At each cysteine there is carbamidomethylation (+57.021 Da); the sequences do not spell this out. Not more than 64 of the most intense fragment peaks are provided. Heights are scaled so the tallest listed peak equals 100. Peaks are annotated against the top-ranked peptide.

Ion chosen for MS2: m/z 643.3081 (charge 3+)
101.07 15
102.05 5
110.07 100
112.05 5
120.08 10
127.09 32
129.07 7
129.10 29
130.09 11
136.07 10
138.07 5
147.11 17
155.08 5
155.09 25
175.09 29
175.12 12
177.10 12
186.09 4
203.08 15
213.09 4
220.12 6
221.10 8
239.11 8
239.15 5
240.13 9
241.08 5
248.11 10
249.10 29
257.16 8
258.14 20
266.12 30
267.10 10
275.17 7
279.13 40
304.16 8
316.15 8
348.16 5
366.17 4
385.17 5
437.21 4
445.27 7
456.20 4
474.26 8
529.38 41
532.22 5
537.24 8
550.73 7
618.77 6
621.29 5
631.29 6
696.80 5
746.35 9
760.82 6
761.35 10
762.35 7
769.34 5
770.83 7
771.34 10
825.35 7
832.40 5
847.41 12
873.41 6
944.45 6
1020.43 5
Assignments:
m/z 147.11: y1
m/z 275.17: y2
m/z 445.27: y4
m/z 847.41: y8
m/z 266.12: b2
m/z 532.22: b4
m/z 631.29: b5
m/z 316.15: b5^2
m/z 873.41: b7
m/z 437.21: b7^2
m/z 944.45: b8
m/z 770.83: b14^2
m/z 129.10: y1-H2O
m/z 130.09: y1-NH3
m/z 257.16: y2-H2O
m/z 258.14: y2-NH3
m/z 248.11: b2-H2O
m/z 249.10: b2-NH3
m/z 385.17: b3-H2O
m/z 348.16: internal-HEV-H2O
m/z 366.17: internal-HEV
m/z 101.07: Imm-Q
m/z 102.05: Imm-E
m/z 110.07: Imm-H
Assignment: HQHEVIEAHTGEDGIQK - 0.99
Precursor error: -8.3 ppm; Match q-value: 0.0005; Precursor neutral mass: 1926.902 Da

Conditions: The digest was prepared with trypsin. MS2 spectra: HCD, acquired on Q Exactive.